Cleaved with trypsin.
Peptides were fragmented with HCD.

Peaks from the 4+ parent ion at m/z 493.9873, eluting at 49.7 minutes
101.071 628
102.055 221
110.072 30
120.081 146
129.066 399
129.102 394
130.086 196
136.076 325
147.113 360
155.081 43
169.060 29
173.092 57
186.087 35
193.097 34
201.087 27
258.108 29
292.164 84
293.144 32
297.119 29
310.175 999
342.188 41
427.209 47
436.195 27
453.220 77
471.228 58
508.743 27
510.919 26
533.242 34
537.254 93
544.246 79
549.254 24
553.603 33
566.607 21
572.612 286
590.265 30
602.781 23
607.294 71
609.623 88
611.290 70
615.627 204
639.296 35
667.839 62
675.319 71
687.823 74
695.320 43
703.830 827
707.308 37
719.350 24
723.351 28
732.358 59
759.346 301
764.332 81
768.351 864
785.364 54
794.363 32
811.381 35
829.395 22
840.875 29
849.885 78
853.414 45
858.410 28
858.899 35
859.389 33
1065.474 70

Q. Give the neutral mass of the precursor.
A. 1971.920 Da, i.e. (m/z − 1.00728) × 4.

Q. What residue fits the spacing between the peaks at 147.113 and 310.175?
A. Delta = 163.062; match: tyrosine (Y) (residue mass 163.063).

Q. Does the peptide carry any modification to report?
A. No modification to report.

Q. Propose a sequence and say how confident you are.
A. GAEGQRPGFGYGGRASDYK
Reliability: high, 99%

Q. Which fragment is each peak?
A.
mz,ion
101.07,a2
102.06,imm. E
120.08,imm. F
129.07,b2
129.10,y1-H2O
130.09,y1-NH3
136.08,imm. Y
147.11,y1
155.08,internal-PG
173.09,internal-AE-CO
186.09,internal-GQ
201.09,internal-AE
258.11,b3
292.16,y2-H2O
297.12,b4-H2O
310.18,y2
342.19,internal-GQR
427.21,y8++
471.23,internal-EGQR
508.74,y9++
510.92,y14+++
537.25,y10++
553.60,y15+++
572.61,y16+++
615.63,y17+++
639.30,y12++
687.82,y13++
853.41,y8
858.41,y16++